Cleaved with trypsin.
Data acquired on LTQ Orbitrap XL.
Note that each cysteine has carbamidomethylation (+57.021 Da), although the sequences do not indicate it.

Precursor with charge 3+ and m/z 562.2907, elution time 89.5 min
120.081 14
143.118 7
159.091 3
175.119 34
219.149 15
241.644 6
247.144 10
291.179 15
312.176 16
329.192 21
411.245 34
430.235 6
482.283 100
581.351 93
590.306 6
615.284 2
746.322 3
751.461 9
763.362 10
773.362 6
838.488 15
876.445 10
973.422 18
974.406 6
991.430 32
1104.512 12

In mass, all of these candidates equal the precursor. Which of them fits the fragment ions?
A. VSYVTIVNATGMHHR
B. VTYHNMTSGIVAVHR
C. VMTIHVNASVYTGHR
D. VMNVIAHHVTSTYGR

Choice B (VTYHNMTSGIVAVHR).

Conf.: firm
Assigned peaks:
m/z 175.119: y1
m/z 241.644: y4++
m/z 291.179: y5++
m/z 312.176: y2
m/z 411.245: y3
m/z 482.283: y4
m/z 581.351: y5
m/z 615.284: b5
m/z 746.322: b6
m/z 751.461: y7
m/z 838.488: y8
m/z 973.422: b9-H2O
m/z 974.406: b9-NH3
m/z 991.430: b9
m/z 1104.512: b10